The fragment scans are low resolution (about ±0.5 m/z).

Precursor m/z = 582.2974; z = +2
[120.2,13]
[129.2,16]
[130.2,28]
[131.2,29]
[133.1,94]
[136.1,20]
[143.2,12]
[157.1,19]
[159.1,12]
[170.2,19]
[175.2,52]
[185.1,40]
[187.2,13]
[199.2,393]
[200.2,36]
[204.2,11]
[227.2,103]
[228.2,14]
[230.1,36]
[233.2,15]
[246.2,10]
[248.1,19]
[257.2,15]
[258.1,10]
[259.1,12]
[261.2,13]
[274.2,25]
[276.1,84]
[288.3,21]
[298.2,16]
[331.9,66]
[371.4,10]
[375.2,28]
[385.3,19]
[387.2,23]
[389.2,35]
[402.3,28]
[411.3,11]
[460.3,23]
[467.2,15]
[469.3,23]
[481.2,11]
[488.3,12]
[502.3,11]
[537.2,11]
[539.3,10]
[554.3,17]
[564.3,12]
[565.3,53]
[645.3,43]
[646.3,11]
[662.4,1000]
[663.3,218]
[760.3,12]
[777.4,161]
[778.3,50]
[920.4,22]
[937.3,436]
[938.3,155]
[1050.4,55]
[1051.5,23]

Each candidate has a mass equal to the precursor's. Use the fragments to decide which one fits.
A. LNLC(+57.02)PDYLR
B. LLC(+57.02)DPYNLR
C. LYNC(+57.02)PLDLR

B - LLC(+57.02)DPYNLR. Count the b and y ions that match: 6 for A, 14 for B and 5 for C.

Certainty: confident
Ions assigned:
662.4	y5
937.3	y7
199.2	a2
663.3	y5 isotope
777.4	y6
938.3	y7 isotope
227.2	b2
331.9	y5 2+
1050.4	y8
565.3	y4
175.2	y1
778.3	y6 isotope
645.3	y5-NH3
389.2	y6 2+
402.3	y3
387.2	b3
1051.5	y8 isotope
469.3	y7 2+
460.3	y7-H2O 2+
920.4	y7-NH3
288.3	y2
646.3	y5-NH3 isotope